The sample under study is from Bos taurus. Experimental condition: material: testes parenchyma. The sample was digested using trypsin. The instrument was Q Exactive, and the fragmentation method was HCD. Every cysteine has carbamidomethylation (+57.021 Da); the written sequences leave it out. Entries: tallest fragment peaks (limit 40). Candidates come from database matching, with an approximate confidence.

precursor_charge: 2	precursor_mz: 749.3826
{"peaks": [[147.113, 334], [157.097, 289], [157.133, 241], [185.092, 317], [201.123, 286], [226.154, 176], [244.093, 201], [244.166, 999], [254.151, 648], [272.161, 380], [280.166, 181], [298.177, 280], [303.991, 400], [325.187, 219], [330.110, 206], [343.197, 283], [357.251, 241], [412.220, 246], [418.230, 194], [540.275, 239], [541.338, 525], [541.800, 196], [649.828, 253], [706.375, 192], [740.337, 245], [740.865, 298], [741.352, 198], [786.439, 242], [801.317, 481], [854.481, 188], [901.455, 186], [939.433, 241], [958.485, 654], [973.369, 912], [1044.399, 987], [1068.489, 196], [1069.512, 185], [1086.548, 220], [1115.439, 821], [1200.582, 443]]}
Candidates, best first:
1) SPLNQGDSSAPSLPK (0.99)
Mods: none | Precursor mass error: +2.4 ppm | Share of listed intensity explained: 47% | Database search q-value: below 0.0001 | Precursor neutral mass: 1496.751 Da | Residues whose order the peaks leave open: S1-P2, S8-A10, P11-S12
Interpreted peaks:
- y1, 147.113
- a2, 157.097
- b2, 185.092
- internal SL, 201.123
- y2-18, 226.154
- y2, 244.166
- b3-18, 280.166
- b3, 298.177
- internal PLN, 325.187
- y3, 357.251
- b4, 412.220
- b5, 540.275
- y5, 541.338
- parent-17(2+), 740.865
- y8, 786.439
- y9, 901.455
- y10, 958.485
- y11-17, 1069.512
- y11, 1086.548
- y12, 1200.582